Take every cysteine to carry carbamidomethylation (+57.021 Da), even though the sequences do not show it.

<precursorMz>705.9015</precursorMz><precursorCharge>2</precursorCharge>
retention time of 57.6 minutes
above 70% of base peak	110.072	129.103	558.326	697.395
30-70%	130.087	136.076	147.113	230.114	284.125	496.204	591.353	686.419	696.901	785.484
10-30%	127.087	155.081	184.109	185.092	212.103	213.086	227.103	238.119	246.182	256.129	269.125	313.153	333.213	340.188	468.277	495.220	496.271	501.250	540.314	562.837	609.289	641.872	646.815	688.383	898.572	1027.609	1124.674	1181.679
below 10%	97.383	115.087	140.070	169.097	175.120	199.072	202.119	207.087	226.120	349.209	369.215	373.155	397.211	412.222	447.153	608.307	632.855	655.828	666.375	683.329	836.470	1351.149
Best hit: QPGTELVKPGASVK (0.99)
Mods: none | Molecular formula: C62H107N17O20 | Precursor error: +0.4 ppm | Backbone bonds with an ion: 10 of 13 | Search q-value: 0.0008 | Precursor neutral mass: 1409.788 Da | Order not shown by the fragments: G3-T4, P9-A11
What each peak is:
internal PG-CO: 127.087
y1-H2O: 129.103
y1-NH3: 130.087
y1: 147.113
internal PG: 155.081
b2: 226.120
internal PGT-H2O: 238.119
y2: 246.182
internal PGT: 256.129
internal PGAS: 313.153
y3: 333.213
internal PGASV: 412.222
b5-H2O: 495.220
b5-NH3: 496.204
y6-H2O: 540.314
y6: 558.326
b6-H2O: 608.307
b6-NH3: 609.289
b13^2+: 632.855
y13^2+: 641.872
y7: 686.419
parent-H2O^2+: 696.901
parent-NH3^2+: 697.395
y8: 785.484
y9: 898.572
y10: 1027.609

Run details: Proteins were subjected to digestion with trypsin. Mass spectrometer: Q Exactive HF. Fragmentation method: HCD.